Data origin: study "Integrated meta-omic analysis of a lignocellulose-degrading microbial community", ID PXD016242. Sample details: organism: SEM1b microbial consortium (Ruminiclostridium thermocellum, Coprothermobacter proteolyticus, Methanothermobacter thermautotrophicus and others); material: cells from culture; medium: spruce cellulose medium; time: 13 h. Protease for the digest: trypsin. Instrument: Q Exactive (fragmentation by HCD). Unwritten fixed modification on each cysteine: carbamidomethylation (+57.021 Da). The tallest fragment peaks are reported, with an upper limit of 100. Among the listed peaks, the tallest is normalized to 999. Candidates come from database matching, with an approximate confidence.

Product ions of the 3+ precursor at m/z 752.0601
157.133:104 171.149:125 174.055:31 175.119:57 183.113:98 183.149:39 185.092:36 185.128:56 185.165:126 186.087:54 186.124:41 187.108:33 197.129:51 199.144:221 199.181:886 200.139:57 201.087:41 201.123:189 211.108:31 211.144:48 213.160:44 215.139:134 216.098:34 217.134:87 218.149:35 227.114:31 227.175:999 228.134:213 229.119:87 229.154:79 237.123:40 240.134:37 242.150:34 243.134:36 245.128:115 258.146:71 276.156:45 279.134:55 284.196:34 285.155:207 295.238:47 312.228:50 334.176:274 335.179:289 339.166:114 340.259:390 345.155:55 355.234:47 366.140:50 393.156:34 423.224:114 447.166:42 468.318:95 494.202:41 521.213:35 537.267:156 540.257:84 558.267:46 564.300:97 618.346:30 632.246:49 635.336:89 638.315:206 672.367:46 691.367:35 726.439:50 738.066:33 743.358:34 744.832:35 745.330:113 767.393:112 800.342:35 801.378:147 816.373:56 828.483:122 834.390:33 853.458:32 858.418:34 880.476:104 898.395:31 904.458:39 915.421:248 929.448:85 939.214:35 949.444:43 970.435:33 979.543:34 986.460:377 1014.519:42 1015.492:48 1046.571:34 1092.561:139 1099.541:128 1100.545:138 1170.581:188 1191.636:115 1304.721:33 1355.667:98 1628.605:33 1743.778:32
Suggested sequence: IIIIGAGNM[Oxidation]GQALANYTNFEK (confidence 99%)
PTMs: oxidation on M9 | Chemical formula: C100H160N26O31S | Monoisotopic mass: 2253.1464 Da | Mass error: +5.4 ppm | Backbone bonds with an ion: 12 of 20 | Stretches of unproven order: I4-M9, G10-Q11, E20-K21
Marked peaks: 157.133 is AL-CO internal; 185.128 is AL internal; 186.087 is GQ internal; 199.181 is a2; 216.098 is TN internal; 227.175 is b2; 242.150 is IGA internal; 258.146 is y2-H2O; 276.156 is y2; 284.196 is IIG internal; 340.259 is b3; 355.234 is IIGA internal; 423.224 is y3; 447.166 is NM[Oxidation]GQ internal; 537.267 is y4; 638.315 is y5; 801.378 is y6; 898.395 is y7-NH3; 915.421 is y7; 949.444 is y18-NH3 2+; 986.460 is y8; 1099.541 is y9; 1100.545 is y9 iso1; 1170.581 is y10; 1355.667 is y12